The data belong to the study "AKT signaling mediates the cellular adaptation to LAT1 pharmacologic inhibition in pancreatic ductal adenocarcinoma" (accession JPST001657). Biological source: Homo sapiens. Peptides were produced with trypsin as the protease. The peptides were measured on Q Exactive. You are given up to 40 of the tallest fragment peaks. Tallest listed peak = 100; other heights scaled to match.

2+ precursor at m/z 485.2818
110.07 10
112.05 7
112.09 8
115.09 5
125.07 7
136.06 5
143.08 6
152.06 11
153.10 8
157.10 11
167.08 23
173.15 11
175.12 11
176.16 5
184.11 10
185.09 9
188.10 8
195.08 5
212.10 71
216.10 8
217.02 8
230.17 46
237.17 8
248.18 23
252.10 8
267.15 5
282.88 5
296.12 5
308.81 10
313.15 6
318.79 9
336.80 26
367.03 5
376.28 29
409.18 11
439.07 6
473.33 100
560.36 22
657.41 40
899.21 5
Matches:
- [+42.0106]-NGPVSPK[+229.1629] (prob. 0.90)
- [+42.0106]-NGVPSPK[+229.1629] (prob. 0.05)
Two adjacent residues could be the other way round.
Mods: acetylation on the N-terminus and a TMT 6/10/11-plex tag on K7; Calculated monoisotopic mass: 968.5494 Da; Share of listed intensity explained: 32%; Bond coverage: 3 of 6; Measured neutral mass: 968.549 Da
Fragment annotation for the leading candidate: 230.17 (tag ion) | 376.28 (y1) | 473.33 (y2) | 560.36 (y3)